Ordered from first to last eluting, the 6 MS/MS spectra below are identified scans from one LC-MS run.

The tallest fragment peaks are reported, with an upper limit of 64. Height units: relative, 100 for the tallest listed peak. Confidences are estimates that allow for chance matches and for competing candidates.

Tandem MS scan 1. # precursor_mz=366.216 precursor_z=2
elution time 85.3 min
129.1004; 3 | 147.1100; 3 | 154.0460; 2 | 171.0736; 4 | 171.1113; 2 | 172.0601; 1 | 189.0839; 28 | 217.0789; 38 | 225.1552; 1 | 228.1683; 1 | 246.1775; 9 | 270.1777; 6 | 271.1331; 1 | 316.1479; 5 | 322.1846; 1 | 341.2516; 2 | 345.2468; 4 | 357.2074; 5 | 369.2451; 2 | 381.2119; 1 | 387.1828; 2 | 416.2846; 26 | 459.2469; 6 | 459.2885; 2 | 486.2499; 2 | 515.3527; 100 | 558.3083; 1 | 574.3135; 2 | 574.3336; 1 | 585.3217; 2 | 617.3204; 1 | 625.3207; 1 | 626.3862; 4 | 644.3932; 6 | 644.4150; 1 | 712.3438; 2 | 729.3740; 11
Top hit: SEVAVVK
Probability: 99%
Ions assigned:
129.1004; 3 (y1-H2O) | 147.1100; 3 (y1) | 154.0460; 2 (unassigned) | 171.0736; 4 (unassigned) | 171.1113; 2 (internal VA) | 172.0601; 1 (unassigned) | 189.0839; 28 (a2) | 217.0789; 38 (b2) | 225.1552; 1 (unassigned) | 228.1683; 1 (y2-H2O) | 246.1775; 9 (y2) | 270.1777; 6 (internal VAV) | 271.1331; 1 (unassigned) | 316.1479; 5 (b3) | 322.1846; 1 (unassigned) | 341.2516; 2 (unassigned) | 345.2468; 4 (y3) | 357.2074; 5 (parent-H2O^2) | 369.2451; 2 (internal VAVV) | 381.2119; 1 (unassigned) | 387.1828; 2 (b4) | 416.2846; 26 (y4) | 459.2469; 6 (unassigned) | 459.2885; 2 (unassigned) | 486.2499; 2 (b5) | 515.3527; 100 (y5) | 558.3083; 1 (unassigned) | 574.3135; 2 (unassigned) | 574.3336; 1 (unassigned) | 585.3217; 2 (b6) | 617.3204; 1 (unassigned) | 625.3207; 1 (unassigned) | 626.3862; 4 (y6-H2O) | 644.3932; 6 (y6) | 644.4150; 1 (unassigned) | 712.3438; 2 (unassigned) | 729.3740; 11 (unassigned)

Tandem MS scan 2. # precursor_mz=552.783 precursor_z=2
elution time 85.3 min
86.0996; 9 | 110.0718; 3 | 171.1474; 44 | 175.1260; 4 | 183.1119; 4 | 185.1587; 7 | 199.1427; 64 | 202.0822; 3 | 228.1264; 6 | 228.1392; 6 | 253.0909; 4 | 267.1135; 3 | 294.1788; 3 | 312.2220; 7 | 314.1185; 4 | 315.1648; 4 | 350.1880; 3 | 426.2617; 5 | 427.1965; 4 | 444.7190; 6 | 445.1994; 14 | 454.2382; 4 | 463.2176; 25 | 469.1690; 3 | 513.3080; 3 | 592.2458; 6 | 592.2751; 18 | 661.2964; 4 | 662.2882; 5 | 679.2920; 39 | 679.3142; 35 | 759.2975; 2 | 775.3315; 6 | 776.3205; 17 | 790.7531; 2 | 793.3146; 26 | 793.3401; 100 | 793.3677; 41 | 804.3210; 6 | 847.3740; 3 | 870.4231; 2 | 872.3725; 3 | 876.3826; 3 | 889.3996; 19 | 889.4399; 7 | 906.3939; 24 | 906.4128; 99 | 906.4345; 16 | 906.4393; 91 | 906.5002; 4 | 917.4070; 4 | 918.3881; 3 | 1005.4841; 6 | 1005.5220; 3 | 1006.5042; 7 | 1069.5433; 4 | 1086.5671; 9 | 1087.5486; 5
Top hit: VVINSENSSR
Probability: 99%
Ions assigned:
86.0996; 9 (unassigned) | 110.0718; 3 (unassigned) | 171.1474; 44 (a2) | 175.1260; 4 (unassigned) | 183.1119; 4 (unassigned) | 185.1587; 7 (unassigned) | 199.1427; 64 (b2) | 202.0822; 3 (internal NS) | 228.1264; 6 (unassigned) | 228.1392; 6 (unassigned) | 253.0909; 4 (unassigned) | 267.1135; 3 (unassigned) | 294.1788; 3 (unassigned) | 312.2220; 7 (b3) | 314.1185; 4 (unassigned) | 315.1648; 4 (internal INS) | 350.1880; 3 (unassigned) | 426.2617; 5 (b4) | 427.1965; 4 (unassigned) | 444.7190; 6 (y8-H2O^2) | 445.1994; 14 (y8-NH3^2) | 454.2382; 4 (unassigned) | 463.2176; 25 (y4) | 469.1690; 3 (unassigned) | 513.3080; 3 (b5) | 592.2458; 6 (unassigned) | 592.2751; 18 (y5) | 661.2964; 4 (y6-H2O) | 662.2882; 5 (unassigned) | 679.2920; 39 (y6) | 679.3142; 35 (unassigned) | 759.2975; 2 (unassigned) | 775.3315; 6 (y7-H2O) | 776.3205; 17 (y7-NH3) | 790.7531; 2 (unassigned) | 793.3146; 26 (unassigned) | 793.3401; 100 (y7) | 793.3677; 41 (unassigned) | 804.3210; 6 (unassigned) | 847.3740; 3 (unassigned) | 870.4231; 2 (unassigned) | 872.3725; 3 (unassigned) | 876.3826; 3 (unassigned) | 889.3996; 19 (y8-NH3) | 889.4399; 7 (unassigned) | 906.3939; 24 (unassigned) | 906.4128; 99 (unassigned) | 906.4345; 16 (y8) | 906.4393; 91 (unassigned) | 906.5002; 4 (unassigned) | 917.4070; 4 (unassigned) | 918.3881; 3 (unassigned) | 1005.4841; 6 (y9) | 1005.5220; 3 (unassigned) | 1006.5042; 7 (unassigned) | 1069.5433; 4 (unassigned) | 1086.5671; 9 (unassigned) | 1087.5486; 5 (unassigned)

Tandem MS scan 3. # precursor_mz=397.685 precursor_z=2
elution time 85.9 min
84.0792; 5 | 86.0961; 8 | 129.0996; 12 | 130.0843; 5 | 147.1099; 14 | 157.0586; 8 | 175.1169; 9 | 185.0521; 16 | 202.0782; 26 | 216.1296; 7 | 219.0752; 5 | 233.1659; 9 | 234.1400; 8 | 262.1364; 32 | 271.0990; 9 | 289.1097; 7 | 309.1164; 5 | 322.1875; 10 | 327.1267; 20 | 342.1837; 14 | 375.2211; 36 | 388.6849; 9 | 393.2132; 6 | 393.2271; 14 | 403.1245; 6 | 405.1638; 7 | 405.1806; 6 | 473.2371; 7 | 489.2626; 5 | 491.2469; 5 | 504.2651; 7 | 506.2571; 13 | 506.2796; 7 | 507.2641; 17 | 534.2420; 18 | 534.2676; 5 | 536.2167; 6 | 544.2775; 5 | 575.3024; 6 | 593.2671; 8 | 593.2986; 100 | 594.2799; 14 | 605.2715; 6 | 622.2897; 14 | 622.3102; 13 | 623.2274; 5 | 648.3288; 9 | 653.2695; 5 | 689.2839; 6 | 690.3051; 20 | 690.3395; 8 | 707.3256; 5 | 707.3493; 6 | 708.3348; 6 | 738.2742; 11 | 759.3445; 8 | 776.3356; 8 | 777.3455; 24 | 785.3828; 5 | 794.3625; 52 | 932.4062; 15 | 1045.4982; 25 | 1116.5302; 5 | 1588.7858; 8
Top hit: SNSMLDK
Probability: 99%
Protein match: 36 kDa antigen (HP_1488, P94851)
Position in protein: 2-8
Ions assigned:
84.0792; 5 (immonium K-NH3) | 86.0961; 8 (immonium L/I) | 129.0996; 12 (y1-H2O) | 130.0843; 5 (y1-NH3) | 147.1099; 14 (y1) | 157.0586; 8 (unassigned) | 175.1169; 9 (unassigned) | 185.0521; 16 (b2-NH3) | 202.0782; 26 (b2) | 216.1296; 7 (unassigned) | 219.0752; 5 (unassigned) | 233.1659; 9 (unassigned) | 234.1400; 8 (unassigned) | 262.1364; 32 (y2) | 271.0990; 9 (b3-H2O) | 289.1097; 7 (b3) | 309.1164; 5 (unassigned) | 322.1875; 10 (unassigned) | 327.1267; 20 (unassigned) | 342.1837; 14 (unassigned) | 375.2211; 36 (y3) | 388.6849; 9 (parent-H2O^2) | 393.2132; 6 (unassigned) | 393.2271; 14 (unassigned) | 403.1245; 6 (b4-NH3) | 405.1638; 7 (unassigned) | 405.1806; 6 (unassigned) | 473.2371; 7 (unassigned) | 489.2626; 5 (unassigned) | 491.2469; 5 (unassigned) | 504.2651; 7 (unassigned) | 506.2571; 13 (y4) | 506.2796; 7 (unassigned) | 507.2641; 17 (unassigned) | 534.2420; 18 (unassigned) | 534.2676; 5 (unassigned) | 536.2167; 6 (unassigned) | 544.2775; 5 (unassigned) | 575.3024; 6 (unassigned) | 593.2671; 8 (unassigned) | 593.2986; 100 (y5) | 594.2799; 14 (unassigned) | 605.2715; 6 (unassigned) | 622.2897; 14 (unassigned) | 622.3102; 13 (unassigned) | 623.2274; 5 (unassigned) | 648.3288; 9 (unassigned) | 653.2695; 5 (unassigned) | 689.2839; 6 (unassigned) | 690.3051; 20 (y6-NH3) | 690.3395; 8 (unassigned) | 707.3256; 5 (unassigned) | 707.3493; 6 (y6) | 708.3348; 6 (unassigned) | 738.2742; 11 (unassigned) | 759.3445; 8 (unassigned) | 776.3356; 8 (unassigned) | 777.3455; 24 (unassigned) | 785.3828; 5 (unassigned) | 794.3625; 52 (parent) | 932.4062; 15 (unassigned) | 1045.4982; 25 (unassigned) | 1116.5302; 5 (unassigned) | 1588.7858; 8 (unassigned)

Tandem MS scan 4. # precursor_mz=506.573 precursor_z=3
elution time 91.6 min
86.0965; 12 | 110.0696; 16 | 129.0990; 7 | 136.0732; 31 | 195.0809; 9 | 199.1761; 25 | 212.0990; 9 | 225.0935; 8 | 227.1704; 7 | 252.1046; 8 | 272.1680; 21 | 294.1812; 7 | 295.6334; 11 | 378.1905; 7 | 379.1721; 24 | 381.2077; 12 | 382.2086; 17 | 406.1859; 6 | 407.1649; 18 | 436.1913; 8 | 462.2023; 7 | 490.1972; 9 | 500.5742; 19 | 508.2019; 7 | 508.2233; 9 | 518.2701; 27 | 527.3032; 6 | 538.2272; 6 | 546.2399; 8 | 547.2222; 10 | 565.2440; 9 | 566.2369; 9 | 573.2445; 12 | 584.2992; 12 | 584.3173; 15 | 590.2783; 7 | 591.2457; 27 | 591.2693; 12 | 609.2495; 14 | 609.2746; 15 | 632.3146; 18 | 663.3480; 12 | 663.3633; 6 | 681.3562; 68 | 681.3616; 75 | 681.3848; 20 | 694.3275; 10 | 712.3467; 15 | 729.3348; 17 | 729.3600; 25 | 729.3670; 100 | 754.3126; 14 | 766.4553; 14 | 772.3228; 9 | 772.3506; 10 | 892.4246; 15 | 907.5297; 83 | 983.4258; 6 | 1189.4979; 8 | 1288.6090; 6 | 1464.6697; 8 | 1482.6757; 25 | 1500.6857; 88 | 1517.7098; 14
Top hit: QTGHTTYPNHSFK
Probability: 99%
Ions assigned:
86.0965; 12 (unassigned) | 110.0696; 16 (immonium H) | 129.0990; 7 (unassigned) | 136.0732; 31 (immonium Y) | 195.0809; 9 (unassigned) | 199.1761; 25 (unassigned) | 212.0990; 9 (b2-H2O) | 225.0935; 8 (unassigned) | 227.1704; 7 (unassigned) | 252.1046; 8 (unassigned) | 272.1680; 21 (unassigned) | 294.1812; 7 (y2) | 295.6334; 11 (unassigned) | 378.1905; 7 (unassigned) | 379.1721; 24 (unassigned) | 381.2077; 12 (y3) | 382.2086; 17 (unassigned) | 406.1859; 6 (b4-H2O) | 407.1649; 18 (b4-NH3) | 436.1913; 8 (internal PNHS) | 462.2023; 7 (unassigned) | 490.1972; 9 (unassigned) | 500.5742; 19 (parent-H2O^3) | 508.2019; 7 (unassigned) | 508.2233; 9 (b5-NH3) | 518.2701; 27 (y4) | 527.3032; 6 (unassigned) | 538.2272; 6 (unassigned) | 546.2399; 8 (unassigned) | 547.2222; 10 (unassigned) | 565.2440; 9 (unassigned) | 566.2369; 9 (unassigned) | 573.2445; 12 (unassigned) | 584.2992; 12 (unassigned) | 584.3173; 15 (unassigned) | 590.2783; 7 (unassigned) | 591.2457; 27 (unassigned) | 591.2693; 12 (unassigned) | 609.2495; 14 (unassigned) | 609.2746; 15 (unassigned) | 632.3146; 18 (y5) | 663.3480; 12 (unassigned) | 663.3633; 6 (unassigned) | 681.3562; 68 (unassigned) | 681.3616; 75 (unassigned) | 681.3848; 20 (unassigned) | 694.3275; 10 (unassigned) | 712.3467; 15 (y6-NH3) | 729.3348; 17 (unassigned) | 729.3600; 25 (unassigned) | 729.3670; 100 (y6) | 754.3126; 14 (unassigned) | 766.4553; 14 (unassigned) | 772.3228; 9 (b7-NH3) | 772.3506; 10 (unassigned) | 892.4246; 15 (y7) | 907.5297; 83 (unassigned) | 983.4258; 6 (b9-NH3) | 1189.4979; 8 (unassigned) | 1288.6090; 6 (y11) | 1464.6697; 8 (unassigned) | 1482.6757; 25 (unassigned) | 1500.6857; 88 (unassigned) | 1517.7098; 14 (parent)

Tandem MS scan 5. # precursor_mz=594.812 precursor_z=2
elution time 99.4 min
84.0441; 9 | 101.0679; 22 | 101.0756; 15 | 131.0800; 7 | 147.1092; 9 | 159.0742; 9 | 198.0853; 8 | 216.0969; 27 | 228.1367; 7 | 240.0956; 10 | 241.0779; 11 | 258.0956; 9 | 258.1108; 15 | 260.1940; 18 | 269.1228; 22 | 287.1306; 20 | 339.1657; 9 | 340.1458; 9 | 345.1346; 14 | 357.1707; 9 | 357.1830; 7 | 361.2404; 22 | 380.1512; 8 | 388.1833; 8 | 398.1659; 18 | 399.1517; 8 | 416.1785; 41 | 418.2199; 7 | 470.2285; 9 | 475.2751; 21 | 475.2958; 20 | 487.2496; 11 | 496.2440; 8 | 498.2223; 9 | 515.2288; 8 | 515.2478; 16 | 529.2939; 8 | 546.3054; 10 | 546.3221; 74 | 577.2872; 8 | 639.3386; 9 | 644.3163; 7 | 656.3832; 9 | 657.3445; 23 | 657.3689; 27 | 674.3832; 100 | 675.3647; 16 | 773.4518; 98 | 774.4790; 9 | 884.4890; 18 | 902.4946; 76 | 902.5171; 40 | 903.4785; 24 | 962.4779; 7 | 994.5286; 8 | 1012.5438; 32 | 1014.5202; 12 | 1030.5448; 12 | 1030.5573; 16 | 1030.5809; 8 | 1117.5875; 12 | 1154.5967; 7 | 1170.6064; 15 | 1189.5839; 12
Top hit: ASQEVQANTLK
Probability: 99%
Ions assigned:
84.0441; 9 (immonium E-H2O) | 101.0679; 22 (unassigned) | 101.0756; 15 (unassigned) | 131.0800; 7 (a2) | 147.1092; 9 (unassigned) | 159.0742; 9 (b2) | 198.0853; 8 (internal SQ-H2O) | 216.0969; 27 (internal SQ) | 228.1367; 7 (unassigned) | 240.0956; 10 (internal QE-H2O) | 241.0779; 11 (unassigned) | 258.0956; 9 (unassigned) | 258.1108; 15 (internal QE) | 260.1940; 18 (y2) | 269.1228; 22 (b3-H2O) | 287.1306; 20 (b3) | 339.1657; 9 (unassigned) | 340.1458; 9 (unassigned) | 345.1346; 14 (unassigned) | 357.1707; 9 (unassigned) | 357.1830; 7 (unassigned) | 361.2404; 22 (y3) | 380.1512; 8 (unassigned) | 388.1833; 8 (a4) | 398.1659; 18 (b4-H2O) | 399.1517; 8 (b4-NH3) | 416.1785; 41 (b4) | 418.2199; 7 (unassigned) | 470.2285; 9 (unassigned) | 475.2751; 21 (unassigned) | 475.2958; 20 (y4) | 487.2496; 11 (a5) | 496.2440; 8 (unassigned) | 498.2223; 9 (b5-NH3) | 515.2288; 8 (unassigned) | 515.2478; 16 (b5) | 529.2939; 8 (y5-NH3) | 546.3054; 10 (unassigned) | 546.3221; 74 (y5) | 577.2872; 8 (unassigned) | 639.3386; 9 (unassigned) | 644.3163; 7 (unassigned) | 656.3832; 9 (y6-H2O) | 657.3445; 23 (y6-NH3) | 657.3689; 27 (unassigned) | 674.3832; 100 (y6) | 675.3647; 16 (unassigned) | 773.4518; 98 (y7) | 774.4790; 9 (unassigned) | 884.4890; 18 (y8-H2O) | 902.4946; 76 (y8) | 902.5171; 40 (unassigned) | 903.4785; 24 (unassigned) | 962.4779; 7 (unassigned) | 994.5286; 8 (unassigned) | 1012.5438; 32 (y9-H2O) | 1014.5202; 12 (unassigned) | 1030.5448; 12 (unassigned) | 1030.5573; 16 (y9) | 1030.5809; 8 (unassigned) | 1117.5875; 12 (y10) | 1154.5967; 7 (unassigned) | 1170.6064; 15 (unassigned) | 1189.5839; 12 (unassigned)

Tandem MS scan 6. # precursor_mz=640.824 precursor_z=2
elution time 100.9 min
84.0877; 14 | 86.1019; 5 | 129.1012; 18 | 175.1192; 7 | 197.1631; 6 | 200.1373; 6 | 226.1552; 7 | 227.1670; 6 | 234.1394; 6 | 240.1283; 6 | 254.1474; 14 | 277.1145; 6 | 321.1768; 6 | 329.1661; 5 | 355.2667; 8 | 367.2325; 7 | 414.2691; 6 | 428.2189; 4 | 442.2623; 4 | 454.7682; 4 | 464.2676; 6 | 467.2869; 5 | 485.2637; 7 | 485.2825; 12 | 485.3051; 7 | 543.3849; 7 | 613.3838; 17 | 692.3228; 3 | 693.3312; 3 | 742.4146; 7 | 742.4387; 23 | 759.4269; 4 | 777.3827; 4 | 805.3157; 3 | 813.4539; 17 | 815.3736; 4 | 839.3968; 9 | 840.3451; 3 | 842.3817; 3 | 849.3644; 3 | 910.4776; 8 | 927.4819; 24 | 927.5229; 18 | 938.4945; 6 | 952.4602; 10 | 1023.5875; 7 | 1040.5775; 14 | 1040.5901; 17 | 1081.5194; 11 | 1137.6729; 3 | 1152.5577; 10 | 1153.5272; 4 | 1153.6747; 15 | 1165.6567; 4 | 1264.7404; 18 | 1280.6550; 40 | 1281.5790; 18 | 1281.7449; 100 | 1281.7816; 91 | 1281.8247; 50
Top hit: KAEIFENQSSK
Probability: 90%
Ions assigned:
84.0877; 14 (unassigned) | 86.1019; 5 (unassigned) | 129.1012; 18 (y1-H2O) | 175.1192; 7 (unassigned) | 197.1631; 6 (unassigned) | 200.1373; 6 (b2) | 226.1552; 7 (unassigned) | 227.1670; 6 (unassigned) | 234.1394; 6 (unassigned) | 240.1283; 6 (unassigned) | 254.1474; 14 (unassigned) | 277.1145; 6 (unassigned) | 321.1768; 6 (y3) | 329.1661; 5 (unassigned) | 355.2667; 8 (unassigned) | 367.2325; 7 (unassigned) | 414.2691; 6 (a4) | 428.2189; 4 (unassigned) | 442.2623; 4 (b4) | 454.7682; 4 (unassigned) | 464.2676; 6 (unassigned) | 467.2869; 5 (unassigned) | 485.2637; 7 (unassigned) | 485.2825; 12 (unassigned) | 485.3051; 7 (unassigned) | 543.3849; 7 (unassigned) | 613.3838; 17 (unassigned) | 692.3228; 3 (y6) | 693.3312; 3 (unassigned) | 742.4146; 7 (unassigned) | 742.4387; 23 (unassigned) | 759.4269; 4 (unassigned) | 777.3827; 4 (unassigned) | 805.3157; 3 (unassigned) | 813.4539; 17 (unassigned) | 815.3736; 4 (unassigned) | 839.3968; 9 (y7) | 840.3451; 3 (unassigned) | 842.3817; 3 (unassigned) | 849.3644; 3 (unassigned) | 910.4776; 8 (unassigned) | 927.4819; 24 (unassigned) | 927.5229; 18 (unassigned) | 938.4945; 6 (unassigned) | 952.4602; 10 (y8) | 1023.5875; 7 (unassigned) | 1040.5775; 14 (unassigned) | 1040.5901; 17 (unassigned) | 1081.5194; 11 (y9) | 1137.6729; 3 (unassigned) | 1152.5577; 10 (y10) | 1153.5272; 4 (unassigned) | 1153.6747; 15 (unassigned) | 1165.6567; 4 (unassigned) | 1264.7404; 18 (unassigned) | 1280.6550; 40 (parent) | 1281.5790; 18 (unassigned) | 1281.7449; 100 (unassigned) | 1281.7816; 91 (unassigned) | 1281.8247; 50 (unassigned)
Further peaks fit a co-eluting peptide: KLINAEKPNVR, 2+, precursor 641.38. Ions: 175.12 (y1); 485.28 (y4); 813.45 (y7); 1040.59 (y9); 1153.67 (y10)

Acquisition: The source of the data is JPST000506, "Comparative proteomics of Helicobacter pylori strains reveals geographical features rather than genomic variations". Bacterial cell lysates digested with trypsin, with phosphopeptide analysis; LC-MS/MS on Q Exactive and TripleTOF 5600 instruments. The digest was prepared with trypsin.